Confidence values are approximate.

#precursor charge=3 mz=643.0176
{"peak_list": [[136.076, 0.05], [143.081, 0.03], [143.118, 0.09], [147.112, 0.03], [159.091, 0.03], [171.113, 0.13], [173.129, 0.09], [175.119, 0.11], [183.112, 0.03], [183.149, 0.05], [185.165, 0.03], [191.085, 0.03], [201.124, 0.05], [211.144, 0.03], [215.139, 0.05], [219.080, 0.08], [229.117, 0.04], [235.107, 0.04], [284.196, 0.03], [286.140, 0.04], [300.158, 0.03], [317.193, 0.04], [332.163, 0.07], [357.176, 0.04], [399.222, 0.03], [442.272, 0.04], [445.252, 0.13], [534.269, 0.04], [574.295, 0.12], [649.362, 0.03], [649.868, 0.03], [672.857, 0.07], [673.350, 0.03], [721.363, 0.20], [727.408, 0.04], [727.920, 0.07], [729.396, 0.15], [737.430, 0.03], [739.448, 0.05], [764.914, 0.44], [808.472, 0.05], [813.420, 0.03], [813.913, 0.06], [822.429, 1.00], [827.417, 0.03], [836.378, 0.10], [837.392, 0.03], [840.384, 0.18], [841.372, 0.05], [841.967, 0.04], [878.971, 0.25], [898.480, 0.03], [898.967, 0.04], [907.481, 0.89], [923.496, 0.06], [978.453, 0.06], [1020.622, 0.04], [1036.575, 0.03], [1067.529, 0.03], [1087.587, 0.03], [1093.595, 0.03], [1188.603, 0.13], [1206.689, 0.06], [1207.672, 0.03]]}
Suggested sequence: LGIDALRPIAADFEQAAR
P(correct): 99%
Other possibilities: none
Modified residues: none
Chemical formula: C85H139N25O26
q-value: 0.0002
From protein: TfxG-like immunity protein against TfxA-like peptides (FRAAL3947, Q0RIS6)
Position in protein: 204-221
Organism: Frankia alni
Stretches of unproven order: P8-A10, A11-D12
Peak labels: {"int(AA)": 143.081, "a2": 143.118, "b2": 171.113, "y1": 175.119, "int(PI-CO)": 183.149, "int(ID-CO)": 201.124, "int(PI)": 211.144, "int(ID)": 229.117, "b3": 284.196, "int(GID)": 286.140, "int(IDA)": 300.158, "y3": 317.193, "int(GIDA)": 357.176, "b4": 399.222, "y4": 445.252, "y5": 574.295, "y12++": 672.857, "y6": 721.363, "y13++": 729.396, "b7": 739.448, "y14++": 764.914, "y15-H2O++": 813.420, "y15-NH3++": 813.913, "y15++": 822.429, "y16++": 878.971, "y17-H2O++": 898.480, "y17-NH3++": 898.967, "y17++": 907.481, "b10": 1020.622, "y11": 1188.603, "b12": 1206.689}

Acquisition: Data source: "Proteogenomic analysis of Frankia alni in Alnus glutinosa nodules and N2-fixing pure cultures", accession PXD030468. Origin (species): Frankia alni. The sample: strain: ACN14a. The protease here was trypsin. Acquired on Q Exactive HF.